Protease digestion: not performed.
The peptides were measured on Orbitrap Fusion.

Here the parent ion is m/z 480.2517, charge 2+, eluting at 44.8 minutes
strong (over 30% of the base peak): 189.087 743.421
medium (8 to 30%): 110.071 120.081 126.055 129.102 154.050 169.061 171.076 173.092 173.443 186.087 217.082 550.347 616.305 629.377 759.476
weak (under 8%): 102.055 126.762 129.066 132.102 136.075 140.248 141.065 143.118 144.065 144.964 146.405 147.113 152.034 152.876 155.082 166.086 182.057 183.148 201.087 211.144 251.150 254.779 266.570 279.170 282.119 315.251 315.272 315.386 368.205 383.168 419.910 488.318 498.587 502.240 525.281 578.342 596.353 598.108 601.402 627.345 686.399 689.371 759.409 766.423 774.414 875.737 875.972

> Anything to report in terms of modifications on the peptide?
No.

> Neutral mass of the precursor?
Applying (m/z − 1.00728) × 2 yields 958.489 Da.

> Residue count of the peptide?
It contains 9 residues.

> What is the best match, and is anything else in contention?
SEGGPRPLF 99%

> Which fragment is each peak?
166.086 [y1], 279.170 [y2], 629.377 [y5], 686.399 [y6], 743.421 [y7], 217.082 [b2], 189.087 [a2], 368.205 [int(GGPR)], 102.055 [immonium E], 120.081 [immonium F]

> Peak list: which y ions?
y1, y2, y5, y6 and y7.

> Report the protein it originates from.
Protein kinase C gamma type (PRKCG, P05129), residues 11 to 19.

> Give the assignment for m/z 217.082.
m/z 217.082, ion b2, the first 2 residues (SE), charge 1+.

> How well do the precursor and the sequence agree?
Expected m/z 480.2509; deviation +1.7 ppm.